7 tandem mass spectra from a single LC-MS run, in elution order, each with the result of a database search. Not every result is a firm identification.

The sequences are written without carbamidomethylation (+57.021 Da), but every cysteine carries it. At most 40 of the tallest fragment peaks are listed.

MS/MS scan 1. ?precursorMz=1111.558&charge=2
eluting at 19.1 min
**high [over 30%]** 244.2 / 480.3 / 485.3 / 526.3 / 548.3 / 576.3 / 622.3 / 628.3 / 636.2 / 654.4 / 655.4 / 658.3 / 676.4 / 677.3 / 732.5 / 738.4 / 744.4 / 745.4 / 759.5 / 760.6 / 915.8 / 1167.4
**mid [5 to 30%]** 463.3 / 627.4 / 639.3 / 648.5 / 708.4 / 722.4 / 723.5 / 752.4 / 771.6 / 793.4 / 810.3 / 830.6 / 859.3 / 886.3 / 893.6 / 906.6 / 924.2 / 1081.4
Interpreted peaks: b6 at 622.3 | y15++ or b15++ at 732.5 | y2 at 244.2 | y7 or b7 at 759.5 | b11++ at 576.3 | b13++ at 648.5 | y8 at 830.6 | y15-H2O++ or b15-H2O++ at 723.5
Plausible peptides:
1. PSRPPSHPSAHGSPAPVSTMPK (confidence 80%)

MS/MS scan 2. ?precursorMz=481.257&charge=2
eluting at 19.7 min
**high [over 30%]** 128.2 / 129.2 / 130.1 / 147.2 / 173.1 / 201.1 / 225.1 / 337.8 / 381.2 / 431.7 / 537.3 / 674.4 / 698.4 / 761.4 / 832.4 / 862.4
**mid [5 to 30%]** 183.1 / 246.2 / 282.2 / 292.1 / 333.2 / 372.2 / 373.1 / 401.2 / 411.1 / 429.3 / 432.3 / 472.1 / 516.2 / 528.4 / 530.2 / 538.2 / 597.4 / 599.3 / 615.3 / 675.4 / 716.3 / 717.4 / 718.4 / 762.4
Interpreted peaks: y6++ at 337.8 | y5 at 537.3 | y7 at 761.4 | y1 at 147.2 | y1-H2O at 129.2 | a2 at 173.1 | y7++ at 381.2 | y6 at 674.4 | y8++ at 431.7 | y8 at 862.4 | b2 at 201.1 | b2-H2O at 183.1 | y5 isotope at 538.2 | b7 at 716.3 | y3 at 333.2 | y7 isotope at 762.4 | y7-H2O++ at 372.2 | precursor-H2O++ at 472.1 | y2 at 246.2 | y6 isotope at 675.4
Plausible peptides:
1. VTSHGFSVK (confidence 99%)

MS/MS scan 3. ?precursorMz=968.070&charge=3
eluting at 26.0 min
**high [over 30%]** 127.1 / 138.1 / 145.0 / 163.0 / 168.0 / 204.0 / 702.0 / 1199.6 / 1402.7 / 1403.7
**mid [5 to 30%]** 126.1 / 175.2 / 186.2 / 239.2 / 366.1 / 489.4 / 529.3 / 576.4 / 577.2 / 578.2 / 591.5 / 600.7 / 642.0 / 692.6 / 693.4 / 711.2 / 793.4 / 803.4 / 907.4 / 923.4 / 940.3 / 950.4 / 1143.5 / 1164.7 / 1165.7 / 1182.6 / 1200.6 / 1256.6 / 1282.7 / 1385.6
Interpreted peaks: no ion series assigned
Plausible peptides: no reliable match

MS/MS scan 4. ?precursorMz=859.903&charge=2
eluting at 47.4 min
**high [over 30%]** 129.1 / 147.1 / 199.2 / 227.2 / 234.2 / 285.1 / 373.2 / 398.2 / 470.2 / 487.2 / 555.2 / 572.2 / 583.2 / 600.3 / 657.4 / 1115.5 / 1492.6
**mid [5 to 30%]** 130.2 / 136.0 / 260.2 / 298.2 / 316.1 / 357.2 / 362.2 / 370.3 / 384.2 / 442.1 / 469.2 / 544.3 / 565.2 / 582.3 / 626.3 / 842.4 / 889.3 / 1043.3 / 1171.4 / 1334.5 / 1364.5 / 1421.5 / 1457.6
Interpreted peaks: a2 at 199.2 | b10 at 1115.5 | b2 at 227.2 | y2 at 234.2 | y1 at 147.1 | y1-H2O at 129.1 | y14 at 1492.6 | y13 at 1421.5 | immonium Y at 136.0 | a14 at 1457.6 | y12 at 1334.5 | y11 at 1171.4 | y4 at 362.2 | b3 at 298.2 | a4 at 357.2
Plausible peptides:
1. LIASYCNVGDIEGASK with a sodium ion in place of a proton (+21.982 Da); the site is not settled (confidence 90%)

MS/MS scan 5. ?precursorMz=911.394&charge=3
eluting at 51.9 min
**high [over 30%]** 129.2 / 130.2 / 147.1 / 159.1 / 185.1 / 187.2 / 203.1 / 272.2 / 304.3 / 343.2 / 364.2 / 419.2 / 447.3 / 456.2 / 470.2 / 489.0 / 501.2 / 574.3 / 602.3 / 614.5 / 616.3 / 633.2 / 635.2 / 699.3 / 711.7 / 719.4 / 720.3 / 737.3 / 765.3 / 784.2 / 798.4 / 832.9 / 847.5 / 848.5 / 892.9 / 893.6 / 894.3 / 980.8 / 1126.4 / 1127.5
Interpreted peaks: no ion series assigned
Plausible peptides: no reliable match

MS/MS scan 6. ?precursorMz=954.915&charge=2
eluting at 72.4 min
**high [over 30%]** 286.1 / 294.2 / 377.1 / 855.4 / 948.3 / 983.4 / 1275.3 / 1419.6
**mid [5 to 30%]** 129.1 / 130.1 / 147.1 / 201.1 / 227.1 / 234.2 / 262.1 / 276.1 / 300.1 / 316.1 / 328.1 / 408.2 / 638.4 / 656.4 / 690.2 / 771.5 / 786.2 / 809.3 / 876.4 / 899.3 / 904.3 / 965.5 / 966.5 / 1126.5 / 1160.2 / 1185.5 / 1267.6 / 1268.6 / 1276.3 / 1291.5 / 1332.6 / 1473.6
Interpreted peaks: y8 at 983.4 | b3 at 377.1 | b11 at 1275.3 | y12 at 1419.6 | y2 at 294.2 | b2 at 262.1 | y2-H2O at 276.1 | a2 at 234.2 | y6 at 771.5 | y1-H2O at 129.1 | y1 at 147.1 | y3 at 408.2 | a13 at 1473.6 | y10 at 1185.5 | y11 at 1332.6 | b11 isotope at 1276.3 | y8-H2O at 965.5 | y15++ at 904.3
Plausible peptides:
1. TCDISFSDPDDLLNFK plus a sodium ion in place of a proton (+21.982 Da), site not determined (confidence 90%)

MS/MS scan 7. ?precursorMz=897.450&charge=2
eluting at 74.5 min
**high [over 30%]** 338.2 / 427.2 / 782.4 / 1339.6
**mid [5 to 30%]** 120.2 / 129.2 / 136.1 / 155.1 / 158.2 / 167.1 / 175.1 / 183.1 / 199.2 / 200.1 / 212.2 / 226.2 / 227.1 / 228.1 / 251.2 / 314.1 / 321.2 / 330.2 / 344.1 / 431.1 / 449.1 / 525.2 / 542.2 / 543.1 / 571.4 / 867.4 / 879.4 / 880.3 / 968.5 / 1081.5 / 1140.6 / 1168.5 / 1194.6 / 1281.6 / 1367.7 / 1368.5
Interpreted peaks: a14 at 1339.6 | y4 at 427.2 | b2 at 129.2 | y10 at 1081.5 | y3 at 330.2 | y13 at 1368.5 | y12 at 1281.6 | y9 at 968.5 | b14 at 1367.7 | y8 at 867.4 | y11 at 1194.6 | immonium F at 120.2 | b3-NH3 at 183.1
Plausible peptides:
1. GAAPESSLITFEAAPPTL, carrying a sodium ion in place of a proton (+21.982 Da) at an undetermined site (confidence 90%)

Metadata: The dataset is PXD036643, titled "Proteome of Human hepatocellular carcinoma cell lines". Species sampled: Homo sapiens. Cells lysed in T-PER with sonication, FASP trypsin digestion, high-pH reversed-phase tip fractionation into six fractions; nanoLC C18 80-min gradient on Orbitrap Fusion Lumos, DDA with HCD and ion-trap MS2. Conditions of this sample: run type: fraction series; strain: HCCLM3; material: cultured cells; health: hepatocellular carcinoma; medium: DMEM with 10% fetal bovine serum; extract: whole-cell lysate tryptic peptides, high-pH reversed-phase fractionated; fraction: 4. Cleaved with trypsin. Fragmentation by HCD. Fragments were measured at unit resolution, so match them within 0.5 m/z.